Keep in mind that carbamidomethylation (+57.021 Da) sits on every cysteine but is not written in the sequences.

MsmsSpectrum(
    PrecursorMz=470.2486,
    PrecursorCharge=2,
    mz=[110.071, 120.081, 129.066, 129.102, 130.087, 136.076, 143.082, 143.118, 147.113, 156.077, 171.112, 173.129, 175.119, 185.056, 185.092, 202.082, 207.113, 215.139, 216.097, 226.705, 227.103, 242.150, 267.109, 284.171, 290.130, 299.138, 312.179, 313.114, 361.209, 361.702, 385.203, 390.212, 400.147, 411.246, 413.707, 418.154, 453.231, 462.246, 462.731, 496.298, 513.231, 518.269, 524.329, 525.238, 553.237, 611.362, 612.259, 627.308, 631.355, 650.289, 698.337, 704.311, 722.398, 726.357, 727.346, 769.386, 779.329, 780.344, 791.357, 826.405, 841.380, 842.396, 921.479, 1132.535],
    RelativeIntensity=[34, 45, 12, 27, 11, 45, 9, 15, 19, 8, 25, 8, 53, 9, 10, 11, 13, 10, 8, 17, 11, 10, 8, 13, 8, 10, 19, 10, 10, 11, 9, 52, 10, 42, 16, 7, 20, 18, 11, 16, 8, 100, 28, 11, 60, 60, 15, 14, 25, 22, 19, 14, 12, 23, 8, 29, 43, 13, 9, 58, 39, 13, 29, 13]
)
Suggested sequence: LGAADIDHK
Match confidence: 0.99
Mods: none | Calculated mass: 938.4821 Da | Mass error: +0.5 ppm | Share of listed intensity explained: 20% | From protein: Splicing factor 3B subunit 1 (SF3B1, O75533) | Residues: 879-887 | Organism: Homo sapiens | Cleavage: one end was not made by the enzyme
Ions assigned: 826.405 = y8, 110.071 = immonium H, 769.386 = y7, 129.102 = y1-H2O, 171.112 = b2, 147.113 = y1, 413.707 = y8++, 143.118 = a2, 627.308 = y5, 284.171 = y2, 130.087 = y1-NH3, 242.150 = b3

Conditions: In terms of species, the sample is from Homo sapiens. Recorded for this sample: material: cell lysate immunoprecipitate; genotype: USP20-Flag overexpression; treatment: anti-Flag (USP20-Flag) pull-down. The enzyme used for digestion was trypsin. Instrument: Orbitrap Exploris 480. Where isotope peaks gave a fragment's charge, it was converted to its singly charged m/z.